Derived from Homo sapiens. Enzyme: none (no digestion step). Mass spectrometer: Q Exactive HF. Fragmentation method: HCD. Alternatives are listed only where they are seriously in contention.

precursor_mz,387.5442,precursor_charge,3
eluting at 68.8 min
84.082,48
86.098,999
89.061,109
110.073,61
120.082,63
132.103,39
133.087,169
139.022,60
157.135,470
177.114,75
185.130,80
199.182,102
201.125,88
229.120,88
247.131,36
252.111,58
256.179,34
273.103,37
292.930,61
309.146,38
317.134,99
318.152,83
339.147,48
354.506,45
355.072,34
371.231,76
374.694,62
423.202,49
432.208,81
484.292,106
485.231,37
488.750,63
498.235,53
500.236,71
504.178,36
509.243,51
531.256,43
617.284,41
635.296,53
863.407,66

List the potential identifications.
1. ALIDLHNHDL - confident

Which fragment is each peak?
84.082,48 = unknown
86.098,999 = immonium L/I
89.061,109 = unknown
110.073,61 = immonium H
120.082,63 = unknown
132.103,39 = y1
133.087,169 = unknown
139.022,60 = unknown
157.135,470 = a2
177.114,75 = unknown
185.130,80 = b2
199.182,102 = unknown
201.125,88 = unknown
229.120,88 = y2-H2O
247.131,36 = y2
252.111,58 = internal-HN
256.179,34 = unknown
273.103,37 = unknown
292.930,61 = unknown
309.146,38 = y5-H2O(2+)
317.134,99 = unknown
318.152,83 = y5(2+)
339.147,48 = unknown
354.506,45 = unknown
355.072,34 = unknown
371.231,76 = unknown
374.694,62 = y6(2+)
423.202,49 = y7-H2O(2+)
432.208,81 = y7(2+)
484.292,106 = unknown
485.231,37 = unknown
488.750,63 = y8(2+)
498.235,53 = y4
500.236,71 = unknown
504.178,36 = unknown
509.243,51 = unknown
531.256,43 = unknown
617.284,41 = y5-H2O
635.296,53 = y5
863.407,66 = y7

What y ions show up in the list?
y1, y2, y4, y5, y6, y7 and y8.

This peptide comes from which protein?
Polypyrimidine tract-binding protein 1 (PTBP1, P26599), residues 533 to 542.